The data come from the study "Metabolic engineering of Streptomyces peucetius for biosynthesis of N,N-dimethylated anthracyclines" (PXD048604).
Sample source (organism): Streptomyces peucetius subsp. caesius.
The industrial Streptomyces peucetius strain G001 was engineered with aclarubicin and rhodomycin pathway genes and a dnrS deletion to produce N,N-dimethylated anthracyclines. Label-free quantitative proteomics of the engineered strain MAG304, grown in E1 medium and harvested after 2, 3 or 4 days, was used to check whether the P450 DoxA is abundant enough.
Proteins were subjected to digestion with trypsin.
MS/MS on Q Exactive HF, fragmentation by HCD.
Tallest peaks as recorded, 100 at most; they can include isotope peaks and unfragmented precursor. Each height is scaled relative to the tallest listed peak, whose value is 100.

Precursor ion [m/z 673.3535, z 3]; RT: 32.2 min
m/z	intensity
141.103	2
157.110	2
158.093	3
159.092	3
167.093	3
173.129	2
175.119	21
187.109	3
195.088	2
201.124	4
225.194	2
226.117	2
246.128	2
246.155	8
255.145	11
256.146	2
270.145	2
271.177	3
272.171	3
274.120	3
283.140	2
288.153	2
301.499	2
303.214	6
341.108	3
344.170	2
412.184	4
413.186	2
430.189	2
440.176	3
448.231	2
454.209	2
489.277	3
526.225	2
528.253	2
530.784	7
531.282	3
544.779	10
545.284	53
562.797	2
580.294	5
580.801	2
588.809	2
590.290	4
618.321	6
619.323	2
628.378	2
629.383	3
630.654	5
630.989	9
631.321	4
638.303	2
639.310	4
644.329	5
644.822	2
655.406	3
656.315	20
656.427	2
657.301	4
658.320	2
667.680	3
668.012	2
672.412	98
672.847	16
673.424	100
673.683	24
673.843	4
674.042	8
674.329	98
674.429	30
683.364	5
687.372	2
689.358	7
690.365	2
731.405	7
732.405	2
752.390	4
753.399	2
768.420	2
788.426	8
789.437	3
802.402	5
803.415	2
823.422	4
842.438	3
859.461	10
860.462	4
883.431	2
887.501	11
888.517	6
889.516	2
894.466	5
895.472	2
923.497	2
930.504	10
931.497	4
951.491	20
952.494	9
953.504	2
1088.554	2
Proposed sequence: (-17.03)-QREEIIAAGHAQIEADRK (85%); or (-17.03)-QREEIIAAGHAQLEADRK (15%)
Molecular formula: C85H140N28O29; Calculated monoisotopic mass: 2017.0341 Da; Bond coverage: 12 of 17; Precursor neutral mass: 2017.039 Da; Residues the ladder does not order: Q1-E4, A15-D16, R17-K18
Peaks accounted for (first sequence): 303.214: y2, 489.277: y4, 526.225: b4, 544.779: b10 2+, 562.797: y10 2+, 580.294: b11 2+, 580.801: b11 2+ isotope, 618.321: y5, 619.323: y5 isotope, 639.310: b5, 644.329: b12 2+, 667.680: precursor-NH3 3+, 668.012: precursor-NH3 3+ isotope, 731.405: y6, 732.405: y6 isotope, 752.390: b6, 753.399: b6 isotope, 823.422: b7, 842.438: y7-NH3, 859.461: y7, 860.462: y7 isotope, 894.466: b8, 895.472: b8 isotope, 923.497: a9, 930.504: y8, 951.491: b9, 952.494: b9 isotope, 953.504: b9 2nd isotope, 1088.554: b10